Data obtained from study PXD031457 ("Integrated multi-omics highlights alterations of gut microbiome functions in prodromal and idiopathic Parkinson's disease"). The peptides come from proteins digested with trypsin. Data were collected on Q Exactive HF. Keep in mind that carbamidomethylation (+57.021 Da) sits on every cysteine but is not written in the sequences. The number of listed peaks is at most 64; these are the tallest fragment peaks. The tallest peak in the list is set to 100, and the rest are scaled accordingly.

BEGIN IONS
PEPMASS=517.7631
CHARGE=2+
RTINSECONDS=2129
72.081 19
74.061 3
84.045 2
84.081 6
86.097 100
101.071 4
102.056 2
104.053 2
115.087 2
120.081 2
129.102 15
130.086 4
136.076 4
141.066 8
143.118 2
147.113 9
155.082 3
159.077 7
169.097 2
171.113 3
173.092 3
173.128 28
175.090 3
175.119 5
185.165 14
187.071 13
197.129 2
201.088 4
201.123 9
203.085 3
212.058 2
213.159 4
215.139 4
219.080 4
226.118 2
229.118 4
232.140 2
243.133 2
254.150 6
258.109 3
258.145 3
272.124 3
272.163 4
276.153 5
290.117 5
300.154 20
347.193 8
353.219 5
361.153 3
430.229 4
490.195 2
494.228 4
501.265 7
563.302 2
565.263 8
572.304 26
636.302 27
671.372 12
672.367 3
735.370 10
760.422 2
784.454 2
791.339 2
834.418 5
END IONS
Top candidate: ADLVAAM(+15.99)AEK [firm, 99%]
PTMs: oxidation on M7 | Calculated mass: 1033.5114 Da | Cleavages seen: 8 of 9 | Order not shown by the fragments: A1-D2
Peak identities: 86.10 -> immonium L/I, 636.30 -> y6, 572.30 -> y6-CH4SO, 300.15 -> b3, 72.08 -> immonium V, 129.10 -> y1-H2O, 185.17 -> internal LV-CO, 187.07 -> b2, 671.37 -> y7-CH4SO, 735.37 -> y7, 147.11 -> y1, 201.12 -> internal DL-CO, 565.26 -> y5, 347.19 -> y3, 159.08 -> a2, 501.27 -> y5-CH4SO, 84.08 -> immonium K-NH3, 290.12 -> internal AAM(+15.99), 276.15 -> y2, 130.09 -> y1-NH3, 494.23 -> y4, 272.16 -> a3, 219.08 -> internal AM(+15.99), 430.23 -> y4-CH4SO, 229.12 -> internal DL, 213.16 -> internal LV, 201.09 -> internal AE, 258.15 -> y2-H2O, 361.15 -> internal AAM(+15.99)A, 173.09 -> internal AE-CO, 171.11 -> internal VA, 102.06 -> immonium E, 84.05 -> immonium E-H2O, 784.45 -> y8-CH4SO, 104.05 -> immonium M, 143.12 -> internal VA-CO